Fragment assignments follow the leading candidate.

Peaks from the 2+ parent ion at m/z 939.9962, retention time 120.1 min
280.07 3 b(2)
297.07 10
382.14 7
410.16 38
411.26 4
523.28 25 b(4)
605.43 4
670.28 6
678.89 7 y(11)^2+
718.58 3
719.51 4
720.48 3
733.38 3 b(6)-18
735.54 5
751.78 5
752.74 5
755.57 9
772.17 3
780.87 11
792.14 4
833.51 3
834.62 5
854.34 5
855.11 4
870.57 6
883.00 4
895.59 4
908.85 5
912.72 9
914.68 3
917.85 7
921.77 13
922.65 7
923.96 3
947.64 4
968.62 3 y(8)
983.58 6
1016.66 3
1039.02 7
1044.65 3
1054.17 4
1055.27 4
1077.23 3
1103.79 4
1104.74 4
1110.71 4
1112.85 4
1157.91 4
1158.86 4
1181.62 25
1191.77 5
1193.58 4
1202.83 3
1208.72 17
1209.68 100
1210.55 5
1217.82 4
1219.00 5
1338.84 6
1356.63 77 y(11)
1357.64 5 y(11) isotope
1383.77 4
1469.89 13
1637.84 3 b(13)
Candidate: R(+10.01)LENLDC(+57.02)NYR(+10.01)LLGSK(+8.01)
P(correct): 0.95
Theoretical neutral mass: 1877.9776 Da; Error: +0.1 ppm; Explained intensity: 22%; Cleavages seen: 4 of 14; Protein match: Capsular polysaccharide biosynthesis protein CapI (capI, A0A0H3KA17); Residues: 45-59; Taxon: Staphylococcus aureus; Precursor neutral mass: 1877.978 Da; Residues the ladder does not order: R1-L2, E3-N4, L5-C7, N8-G13, S14-K15

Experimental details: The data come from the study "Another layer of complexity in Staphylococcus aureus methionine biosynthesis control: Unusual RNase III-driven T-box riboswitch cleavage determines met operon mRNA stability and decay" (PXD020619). Sample source (organism): Staphylococcus aureus subsp. aureus str. Newman. The proteins underwent trypsin digestion. MS2 fragmentation method: CID. MS2 resolution: low (0.5 m/z tolerance).